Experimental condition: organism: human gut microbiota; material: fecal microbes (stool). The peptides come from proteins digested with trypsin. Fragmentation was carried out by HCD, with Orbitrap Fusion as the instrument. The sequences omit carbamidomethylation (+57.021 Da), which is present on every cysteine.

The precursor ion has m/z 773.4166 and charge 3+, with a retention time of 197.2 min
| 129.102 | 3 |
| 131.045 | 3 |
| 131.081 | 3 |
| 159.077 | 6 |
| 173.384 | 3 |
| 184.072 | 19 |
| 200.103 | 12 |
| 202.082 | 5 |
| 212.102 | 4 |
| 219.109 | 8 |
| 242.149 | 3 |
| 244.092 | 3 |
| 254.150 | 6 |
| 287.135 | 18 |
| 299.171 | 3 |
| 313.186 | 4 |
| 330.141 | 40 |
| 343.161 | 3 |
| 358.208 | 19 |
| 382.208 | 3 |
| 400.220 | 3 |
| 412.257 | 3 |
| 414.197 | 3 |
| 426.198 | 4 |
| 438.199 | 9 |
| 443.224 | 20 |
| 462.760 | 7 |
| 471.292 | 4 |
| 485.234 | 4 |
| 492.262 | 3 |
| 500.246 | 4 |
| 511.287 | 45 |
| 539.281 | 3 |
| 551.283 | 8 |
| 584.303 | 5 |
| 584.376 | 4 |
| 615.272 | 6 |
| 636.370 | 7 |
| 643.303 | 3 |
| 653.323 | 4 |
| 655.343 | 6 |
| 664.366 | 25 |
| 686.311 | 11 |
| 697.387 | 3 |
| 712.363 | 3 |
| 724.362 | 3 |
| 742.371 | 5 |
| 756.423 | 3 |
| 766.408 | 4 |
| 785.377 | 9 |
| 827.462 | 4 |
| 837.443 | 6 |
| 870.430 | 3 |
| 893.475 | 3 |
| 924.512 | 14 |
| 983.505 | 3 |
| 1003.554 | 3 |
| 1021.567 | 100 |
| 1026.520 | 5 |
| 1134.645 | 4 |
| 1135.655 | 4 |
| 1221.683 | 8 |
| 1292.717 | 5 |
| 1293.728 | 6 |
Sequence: (+43.01)-SAQLGDAVQLASLPPAGDILPNK
Confidence: 0.90
PTMs: carbamylation on the N-terminus
Chemical formula: C101H168N28O34
Calculated mass: 2317.2278 Da
Error: +0.1 ppm
Share of listed intensity explained: 77%
Residues whose order the peaks leave open: Q9-L10, G17-D18, N22-K23
Fragment annotation: 131.081 (y(2)++) | 358.208 (y(3)) | 471.292 (y(4)) | 584.376 (y(5)) | 756.423 (y(7)) | 827.462 (y(8)) | 924.512 (y(9)) | 462.760 (y(9)++) | 1021.567 (y(10)) | 511.287 (y(10)++) | 1134.645 (y(11)) | 1221.683 (y(12)) | 1292.717 (y(13)) | 131.045 (b(1)) | 202.082 (b(2)) | 330.141 (b(3)) | 443.224 (b(4)) | 500.246 (b(5)) | 615.272 (b(6)) | 686.311 (b(7)) | 785.377 (b(8)) | 1026.520 (b(10)) | 129.102 (y(1)-H2O) | 1003.554 (y(10)-H2O) | 184.072 (b(2)-H2O) | 426.198 (b(4)-NH3) | 159.077 (internal AS) | 200.103 (internal AQ) | 212.102 (internal PN) | 242.149 (internal QL) | 244.092 (internal GDA) | 299.171 (internal QLG) | 313.186 (internal AQL) | 343.161 (internal GDAV) | 400.220 (internal QLAS) | 412.257 (internal AVQL) | 414.197 (internal QLGD) | 438.199 (internal PPAGD) | 551.283 (internal PPAGDI) | 1135.655 (y(11) iso1) | 1293.728 (y(13) iso1)